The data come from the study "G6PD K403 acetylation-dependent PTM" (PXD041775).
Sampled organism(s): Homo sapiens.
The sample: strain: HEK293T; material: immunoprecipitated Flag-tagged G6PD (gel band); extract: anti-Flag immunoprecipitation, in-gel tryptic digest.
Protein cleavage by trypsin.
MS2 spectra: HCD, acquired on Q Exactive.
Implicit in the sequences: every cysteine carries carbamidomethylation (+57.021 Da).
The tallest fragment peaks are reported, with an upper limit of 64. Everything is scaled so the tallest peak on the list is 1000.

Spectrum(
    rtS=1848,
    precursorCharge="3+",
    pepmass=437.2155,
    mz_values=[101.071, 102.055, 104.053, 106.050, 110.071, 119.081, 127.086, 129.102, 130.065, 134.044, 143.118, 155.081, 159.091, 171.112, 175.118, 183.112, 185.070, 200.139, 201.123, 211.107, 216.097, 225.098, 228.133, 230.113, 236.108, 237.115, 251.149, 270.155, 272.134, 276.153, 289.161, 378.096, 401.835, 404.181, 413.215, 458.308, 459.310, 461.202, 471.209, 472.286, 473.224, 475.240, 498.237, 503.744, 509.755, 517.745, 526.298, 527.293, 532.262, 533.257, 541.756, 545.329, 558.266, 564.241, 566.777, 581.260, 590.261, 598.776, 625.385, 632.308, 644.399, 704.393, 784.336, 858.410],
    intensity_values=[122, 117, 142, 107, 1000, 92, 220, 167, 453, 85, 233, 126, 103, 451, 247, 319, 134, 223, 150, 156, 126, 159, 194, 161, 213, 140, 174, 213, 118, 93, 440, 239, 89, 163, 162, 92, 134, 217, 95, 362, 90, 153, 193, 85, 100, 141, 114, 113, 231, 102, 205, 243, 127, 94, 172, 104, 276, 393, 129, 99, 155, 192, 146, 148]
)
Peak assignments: 106.050 (y1), 276.153 (y3), 413.215 (y4), 526.298 (y5), 858.410 (y8), 498.237 (y9^2), 541.756 (y10^2), 598.776 (y11^2), 228.133 (b2), 784.336 (b7), 517.745 (b9^2), 509.755 (y10-64^2), 566.777 (y11-64^2), 590.261 (y11-17^2), 211.107 (b2-17), 581.260 (b5-18), 200.139 (a2), 104.053 (imm M), 110.071 (imm H)
Possible sequences:
* LNSHM(+15.99)NALHLGS (confidence 0.98)
PTMs: oxidation on M5
Chemical formula: C54H88N18O18S
Calculated monoisotopic mass: 1308.6245 Da
Error: +0.2 ppm
Backbone bonds with an ion: 8 of 11
Termini: one end was not made by the enzyme
Residues the ladder does not order: M5-A7, L10-G11